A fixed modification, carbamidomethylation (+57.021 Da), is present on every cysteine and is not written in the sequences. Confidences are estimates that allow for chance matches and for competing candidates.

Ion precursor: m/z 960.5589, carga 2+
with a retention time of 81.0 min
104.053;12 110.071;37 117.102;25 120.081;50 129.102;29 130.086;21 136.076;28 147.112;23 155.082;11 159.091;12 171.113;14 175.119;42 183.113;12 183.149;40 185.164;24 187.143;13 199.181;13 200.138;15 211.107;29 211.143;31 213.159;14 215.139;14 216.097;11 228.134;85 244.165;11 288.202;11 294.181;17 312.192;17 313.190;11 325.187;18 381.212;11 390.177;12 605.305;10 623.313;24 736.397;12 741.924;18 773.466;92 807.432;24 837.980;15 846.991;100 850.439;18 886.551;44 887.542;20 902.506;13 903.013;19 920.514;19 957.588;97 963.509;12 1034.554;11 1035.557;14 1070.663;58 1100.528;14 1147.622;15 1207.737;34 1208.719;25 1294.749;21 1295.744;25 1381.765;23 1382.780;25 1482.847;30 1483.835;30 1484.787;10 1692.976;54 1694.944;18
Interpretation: VQPITSSHLALPFQIIR
Certainty: 0.99
Other contenders: none found
Modifications: none | Monoisotopic mass: 1919.0993 Da | Mass error: +2.1 ppm | Share of listed intensity explained: 67% | Bonds covered: 11 of 16 | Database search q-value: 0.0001 | Protein match: Tudor domain-containing protein 1 (TDRD1, Q9BXT4) | Protein positions: 1038-1054 | Precursor neutral mass: 1919.103 Da | Stretches of unproven order: V1-Q2, T5-S6, P12-I15
Fragment ions: y15²⁺ (846.991), y8 (957.588), y6 (773.466), b2 (228.134), y9 (1070.663), y15 (1692.976), immonium F (120.081), y7 (886.551), y1 (175.119), internal-PI-CO (183.149), immonium H (110.071), y10 (1207.737), internal-PI (211.143), y13 (1482.847), b2-NH3 (211.107), y11 iso1 (1295.744), internal-PITSSH (623.313), y11 (1294.749), y16-NH3²⁺ iso1 (903.013), b3 (325.187), y13²⁺ (741.924), b8 (850.439), internal-PIT-H2O (294.181), internal-PIT (312.192), y15-H2O²⁺ (837.980), a2 (200.138), b10 iso1 (1035.557), internal-IT (215.139), y16-NH3²⁺ (902.506), internal-IT-CO (187.143), b9 (963.509), b10 (1034.554), y2 (288.202)

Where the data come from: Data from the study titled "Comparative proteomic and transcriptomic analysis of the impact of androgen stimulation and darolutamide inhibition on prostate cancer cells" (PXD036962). Species: Homo sapiens. Conditions of this sample: strain: VCaP; material: prostate cancer cell line. Digestion enzyme: trypsin. The fragmentation method was HCD, and the measurements were made on Q Exactive Plus.